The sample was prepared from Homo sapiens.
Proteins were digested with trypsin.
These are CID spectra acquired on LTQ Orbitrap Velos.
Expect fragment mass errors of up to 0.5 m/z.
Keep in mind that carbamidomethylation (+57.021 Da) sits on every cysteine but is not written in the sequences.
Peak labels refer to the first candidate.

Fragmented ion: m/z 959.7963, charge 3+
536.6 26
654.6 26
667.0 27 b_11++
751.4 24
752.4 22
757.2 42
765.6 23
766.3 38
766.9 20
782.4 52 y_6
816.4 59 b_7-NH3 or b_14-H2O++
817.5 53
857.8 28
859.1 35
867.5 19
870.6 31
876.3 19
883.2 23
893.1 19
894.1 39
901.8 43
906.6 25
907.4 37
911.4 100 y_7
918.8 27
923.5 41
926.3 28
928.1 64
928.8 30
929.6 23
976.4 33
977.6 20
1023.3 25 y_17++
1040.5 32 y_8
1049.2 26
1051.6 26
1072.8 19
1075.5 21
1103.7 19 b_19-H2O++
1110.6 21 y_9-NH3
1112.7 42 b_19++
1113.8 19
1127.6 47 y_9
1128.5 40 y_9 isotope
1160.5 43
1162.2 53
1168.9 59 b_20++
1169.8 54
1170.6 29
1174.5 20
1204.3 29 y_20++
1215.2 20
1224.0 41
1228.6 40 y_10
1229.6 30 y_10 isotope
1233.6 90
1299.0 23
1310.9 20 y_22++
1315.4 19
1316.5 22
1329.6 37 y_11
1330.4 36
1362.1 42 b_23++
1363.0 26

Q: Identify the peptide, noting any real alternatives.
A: QEVNPVR(+10)QEIESETTSEEQIQEEK(+8)
Probability correct: 99%
Alternatives: none in contention

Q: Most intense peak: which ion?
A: The ion observed at m/z 911.4 is y_7. It represents the last 7 residues (EQIQEEK), charge 1+.